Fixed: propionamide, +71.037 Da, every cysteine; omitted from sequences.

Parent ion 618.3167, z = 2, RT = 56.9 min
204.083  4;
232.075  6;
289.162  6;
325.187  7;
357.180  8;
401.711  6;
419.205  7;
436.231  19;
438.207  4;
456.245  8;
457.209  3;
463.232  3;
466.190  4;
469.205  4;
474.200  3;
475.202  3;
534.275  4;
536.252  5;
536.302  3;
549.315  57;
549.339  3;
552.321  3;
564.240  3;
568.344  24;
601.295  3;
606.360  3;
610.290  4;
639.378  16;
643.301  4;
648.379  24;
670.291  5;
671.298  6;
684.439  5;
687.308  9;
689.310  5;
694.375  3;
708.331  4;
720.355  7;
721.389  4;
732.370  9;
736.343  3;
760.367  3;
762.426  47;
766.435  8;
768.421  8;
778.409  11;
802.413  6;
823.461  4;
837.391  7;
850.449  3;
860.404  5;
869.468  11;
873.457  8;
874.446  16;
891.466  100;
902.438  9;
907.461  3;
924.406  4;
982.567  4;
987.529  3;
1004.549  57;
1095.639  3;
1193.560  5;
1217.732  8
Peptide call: GCIENVIFNR
How sure: 0.99
Precursor error: +4.9 ppm
Explained intensity: 59%
Backbone bonds with an ion: 7 of 9
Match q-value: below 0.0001
Order taken from the database: G1-C2, N9-R10
Fragment ions:
204.083 → a(2)
232.075 → b(2)
289.162 → y(2)
419.205 → y(3)-NH3
436.231 → y(3)
456.245 → int IENV
474.200 → b(4)
549.315 → y(4)
648.379 → y(5)
670.291 → b(6)-NH3
687.308 → b(6)
762.426 → y(6)
873.457 → y(7)-H2O
874.446 → y(7)-NH3
891.466 → y(7)
987.529 → y(8)-NH3
1004.549 → y(8)

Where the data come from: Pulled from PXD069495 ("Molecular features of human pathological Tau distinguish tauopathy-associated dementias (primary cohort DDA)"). The sample analysed here came from Homo sapiens. Sample details: material: cerebral cortex; clinical group: chronic traumatic encephalopathy; extract: sarkosyl-insoluble fraction. The proteins underwent trypsin digestion. Instrument of acquisition: timsTOF Pro.